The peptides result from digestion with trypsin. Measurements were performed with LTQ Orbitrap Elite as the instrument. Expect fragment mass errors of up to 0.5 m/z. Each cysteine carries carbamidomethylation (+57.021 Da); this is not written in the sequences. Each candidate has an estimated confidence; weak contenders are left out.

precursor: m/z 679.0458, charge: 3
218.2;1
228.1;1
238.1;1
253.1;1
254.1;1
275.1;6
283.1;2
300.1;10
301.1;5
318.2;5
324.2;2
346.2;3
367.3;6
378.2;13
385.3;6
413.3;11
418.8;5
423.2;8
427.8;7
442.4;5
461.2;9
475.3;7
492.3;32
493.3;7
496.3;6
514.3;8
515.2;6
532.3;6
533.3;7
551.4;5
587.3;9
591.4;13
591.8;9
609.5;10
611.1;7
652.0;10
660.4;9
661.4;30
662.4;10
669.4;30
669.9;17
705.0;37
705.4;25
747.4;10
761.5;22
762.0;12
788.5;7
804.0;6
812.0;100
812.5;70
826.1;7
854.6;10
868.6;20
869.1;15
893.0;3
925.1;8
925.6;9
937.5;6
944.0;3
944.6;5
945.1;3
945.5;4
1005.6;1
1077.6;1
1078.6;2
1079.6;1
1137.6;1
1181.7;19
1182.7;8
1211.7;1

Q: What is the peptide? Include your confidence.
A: ADLITIARPYADAIFSVAK
P(correct): 99%
Lower-ranked matches: none

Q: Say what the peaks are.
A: 300.1 -> b3, 385.3 -> a4, 413.3 -> b4, 427.8 -> b8++, 461.2 -> y9++, 496.3 -> b5-H2O, 514.3 -> b5, 533.3 -> y5-H2O, 551.4 -> y5, 591.4 -> y11++, 609.5 -> b6-H2O, 660.4 -> y12-H2O++, 669.4 -> y12++, 705.0 -> y13++, 761.5 -> y14++, 812.0 -> y15++, 854.6 -> b8, 868.6 -> y16++, 925.1 -> y17++, 945.1 -> b18++, 1181.7 -> y11, 1182.7 -> y11 M+1

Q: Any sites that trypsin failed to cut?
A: None were missed.

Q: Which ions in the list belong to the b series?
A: b3, b4, b5, b8 and b18.